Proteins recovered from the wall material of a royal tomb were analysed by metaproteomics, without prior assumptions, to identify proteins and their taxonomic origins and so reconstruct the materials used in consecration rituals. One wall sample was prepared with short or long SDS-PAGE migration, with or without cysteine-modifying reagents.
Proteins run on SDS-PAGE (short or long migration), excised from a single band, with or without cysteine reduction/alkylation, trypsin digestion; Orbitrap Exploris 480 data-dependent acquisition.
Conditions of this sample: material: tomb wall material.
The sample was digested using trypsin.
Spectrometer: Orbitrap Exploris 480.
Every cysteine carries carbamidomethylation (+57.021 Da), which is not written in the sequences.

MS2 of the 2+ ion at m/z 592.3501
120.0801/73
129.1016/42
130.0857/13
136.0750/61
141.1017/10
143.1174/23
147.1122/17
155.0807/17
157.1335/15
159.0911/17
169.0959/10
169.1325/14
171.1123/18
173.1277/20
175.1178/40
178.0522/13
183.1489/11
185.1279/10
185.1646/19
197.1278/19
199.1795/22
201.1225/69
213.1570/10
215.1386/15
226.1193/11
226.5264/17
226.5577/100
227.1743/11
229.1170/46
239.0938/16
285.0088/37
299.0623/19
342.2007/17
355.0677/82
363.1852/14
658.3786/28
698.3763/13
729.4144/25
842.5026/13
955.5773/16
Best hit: DILLAPVVSEK
Estimated confidence: 35%
Next best: DILIAPVVSEK (confidence 30%); DIIIAPVVSEK (confidence 30%)
Measured neutral mass: 1182.686 Da
Assignments, assuming the first: 147.1122: y1, 363.1852: y3, 658.3786: y6, 729.4144: y7, 955.5773: y9, 229.1170: b2, 342.2007: b3, 129.1016: y1-H2O, 130.0857: y1-NH3, 201.1225: a2